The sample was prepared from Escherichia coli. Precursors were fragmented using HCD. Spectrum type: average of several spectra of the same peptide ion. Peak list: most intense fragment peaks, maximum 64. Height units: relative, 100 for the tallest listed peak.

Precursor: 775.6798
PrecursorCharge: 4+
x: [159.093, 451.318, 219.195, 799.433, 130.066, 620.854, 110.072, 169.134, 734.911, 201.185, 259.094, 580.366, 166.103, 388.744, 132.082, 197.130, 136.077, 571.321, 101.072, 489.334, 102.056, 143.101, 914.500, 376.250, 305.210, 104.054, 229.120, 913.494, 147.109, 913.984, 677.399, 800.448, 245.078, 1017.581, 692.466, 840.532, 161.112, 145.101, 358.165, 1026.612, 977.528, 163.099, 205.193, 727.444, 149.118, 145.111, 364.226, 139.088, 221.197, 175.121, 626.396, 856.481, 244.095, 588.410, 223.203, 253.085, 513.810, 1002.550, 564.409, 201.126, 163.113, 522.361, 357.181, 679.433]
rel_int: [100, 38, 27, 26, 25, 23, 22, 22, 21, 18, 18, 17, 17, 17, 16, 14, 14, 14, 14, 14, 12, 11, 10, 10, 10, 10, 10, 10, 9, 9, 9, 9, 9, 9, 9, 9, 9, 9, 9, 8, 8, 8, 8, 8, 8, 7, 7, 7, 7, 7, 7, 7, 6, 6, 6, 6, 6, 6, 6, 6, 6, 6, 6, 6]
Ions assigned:
451.318	y1+ +K[+304.2054]
580.366	y2+ +E
679.433	y3+ +V
388.744	y4++ +P
376.250	b1+ +[+304.2054]-A
489.334	b2+ +I
626.396	b3+ +H
727.444	b4+ +T
364.226	b4++
840.532	b5+ +L
1026.612	b6+ +W
513.810	b6++
571.321	b7++ +N[+0.9840]
620.854	b8++ +V
677.399	b9++ +L
734.911	b10++ +D
799.433	b11++ +E
913.494	b13++ +LD
977.528	b14++ +Q
169.134	internal PV-CO
197.130	internal PV
201.126	internal LD-CO
229.120	internal LD
244.095	internal DQ
245.078	internal DE
357.181	internal LDQ
358.165	internal LDE
101.072	Q immonium
102.056	E immonium
110.072	H immonium
159.093	W immonium
305.210	cleaved tag
913.984	b13++ iso1
914.500	b13++ iso2
Peptide call: [+304.2054]-AIHTLWN[+0.9840]VLDELDQAWLPVEK[+304.2054] (secure, 99%)
Mods: an iTRAQ 8-plex tag on the N-terminus, deamidation on N7 and an iTRAQ 8-plex tag on K21 | Elemental formula: C130[13C]14H223N33[15N]2O40 | Explained intensity: 63% | Source protein: 2,3-bisphosphoglycerate-dependent phosphoglycerate mutase (gpmA, P62707) | Protein positions: 63-83 | Organism: Escherichia coli